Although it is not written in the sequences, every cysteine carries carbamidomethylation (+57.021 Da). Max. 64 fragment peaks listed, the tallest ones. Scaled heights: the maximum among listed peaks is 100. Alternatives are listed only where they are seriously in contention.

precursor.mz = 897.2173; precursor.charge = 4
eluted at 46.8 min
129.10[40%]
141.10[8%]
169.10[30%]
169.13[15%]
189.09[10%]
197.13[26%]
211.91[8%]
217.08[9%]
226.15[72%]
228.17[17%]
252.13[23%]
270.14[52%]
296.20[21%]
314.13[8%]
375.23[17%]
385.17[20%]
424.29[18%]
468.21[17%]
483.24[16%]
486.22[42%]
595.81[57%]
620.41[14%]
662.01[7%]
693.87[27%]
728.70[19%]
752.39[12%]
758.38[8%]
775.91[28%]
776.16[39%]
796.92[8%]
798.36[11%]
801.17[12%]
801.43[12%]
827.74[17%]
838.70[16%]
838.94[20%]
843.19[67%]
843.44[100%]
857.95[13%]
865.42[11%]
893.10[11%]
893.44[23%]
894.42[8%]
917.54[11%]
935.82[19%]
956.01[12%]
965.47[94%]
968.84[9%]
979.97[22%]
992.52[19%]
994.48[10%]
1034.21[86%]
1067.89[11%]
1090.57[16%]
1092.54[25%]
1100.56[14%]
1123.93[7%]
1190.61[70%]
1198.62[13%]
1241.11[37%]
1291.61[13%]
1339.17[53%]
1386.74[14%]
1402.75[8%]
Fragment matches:
m/z 375.23: y3
m/z 965.47: y8
m/z 483.24: y8++
m/z 1190.61: y10
m/z 595.81: y10++
m/z 1386.74: y12
m/z 693.87: y12++
m/z 758.38: y13++
m/z 979.97: y18++
m/z 1092.54: y20++
m/z 728.70: y20+++
m/z 752.39: y21+++
m/z 1241.11: y23++
m/z 827.74: y23+++
m/z 1339.17: y25++
m/z 935.82: y26+++
m/z 968.84: y27+++
m/z 1034.21: y29+++
m/z 1067.89: y30+++
m/z 1123.93: y32+++
m/z 843.19: y32++++
m/z 217.08: b2
m/z 314.13: b3
m/z 385.17: b4
m/z 486.22: b5
m/z 1402.75: b14
m/z 1100.56: b22++
m/z 1198.62: b24++
m/z 468.21: b5-H2O
m/z 189.09: a2
m/z 141.10: int. PA-CO
m/z 169.10: int. PA
m/z 169.13: int. PV-CO
m/z 197.13: int. PV
m/z 226.15: int. KP
m/z 228.17: int. VK
m/z 252.13: int. PAT-H2O
m/z 270.14: int. PAT
m/z 296.20: int. PVV
m/z 424.29: int. PVVK
m/z 620.41: int. PVVKPV
m/z 843.44: y32++++ M+1
Putative peptide: TDPATPVVKPVPEAPKGGEAEEPVPKPYSQDLSR - high, 90%
Modified residues: none | Chemical formula: C159H253N41O53 | Precursor error: +1.1 ppm | Backbone bonds with an ion: 16 of 33 | From protein: Protein bassoon (Bsn, O88737) | Residues: 655-688 | Measured neutral mass: 3584.840 Da | Order not fixed by the main ion series: T1-D2, P6-V7, P10-V11, P12-E13, P15-K16, G17-E21, P23-V24, P25-K26, P27-D31, L32-R34

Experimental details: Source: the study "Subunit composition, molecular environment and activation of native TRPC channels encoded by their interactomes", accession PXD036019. The study covers Mus musculus and Rattus norvegicus. Conditions of this sample: material: brain plasma membrane-enriched fraction; genotype: TRPC1 knockout; treatment: affinity purification with anti-TRPC1 antibodies (1A+1B); extract: solubilised in ComplexioLyte CL-91. Digestion of the proteins employed trypsin.